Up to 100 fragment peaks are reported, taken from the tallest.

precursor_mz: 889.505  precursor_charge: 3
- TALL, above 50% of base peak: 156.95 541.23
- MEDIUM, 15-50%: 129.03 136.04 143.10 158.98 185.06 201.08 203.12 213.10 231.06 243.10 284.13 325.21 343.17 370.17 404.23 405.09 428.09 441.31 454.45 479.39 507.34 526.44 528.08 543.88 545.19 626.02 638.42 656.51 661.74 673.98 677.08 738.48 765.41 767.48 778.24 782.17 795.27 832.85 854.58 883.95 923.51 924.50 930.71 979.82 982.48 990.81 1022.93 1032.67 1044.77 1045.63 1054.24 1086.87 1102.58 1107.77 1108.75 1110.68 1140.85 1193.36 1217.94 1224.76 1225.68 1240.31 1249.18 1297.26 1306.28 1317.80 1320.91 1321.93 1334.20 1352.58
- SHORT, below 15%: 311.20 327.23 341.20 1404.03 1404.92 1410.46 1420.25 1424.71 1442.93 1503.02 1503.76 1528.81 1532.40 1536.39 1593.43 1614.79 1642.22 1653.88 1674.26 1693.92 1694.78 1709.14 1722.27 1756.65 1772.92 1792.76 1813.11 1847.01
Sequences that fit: {"AVLYLKELTAIVQNQQSLIHTQR": 0.99}
Mods: none | Monoisotopic mass: 2665.4915 Da | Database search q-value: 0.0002 | Species: Mus musculus | Residues the ladder does not order: A1-V2, Y4-L5, K6-L8, T9-A10, I11-V12, N14-Q15, T21-R23
Annotation: imm Y 136.04, a2 143.10, b3 284.13, y3 404.23, y7^2+ 428.09, y4 541.23, y11^2+ 677.08, y6 767.48, y20^3+ 795.27, y21^3+ 832.85, y7 854.58, prec-H2O^3+ 883.95, b8 930.71, y8 982.48, y18^2+ 1054.24, b10 1102.58, y9 or y19^2+ 1110.68, y10 1224.76, y10 13C 1225.68, y21^2+ 1249.18, y11 1352.58, b13 1442.93, b16 1813.11

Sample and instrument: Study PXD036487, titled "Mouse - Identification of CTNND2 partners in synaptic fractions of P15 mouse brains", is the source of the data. The sample was obtained from Mus musculus. The sample was digested using trypsin. Note that the data were acquired on Orbitrap Fusion with HCD fragmentation. Expect fragment mass errors of up to 0.5 m/z.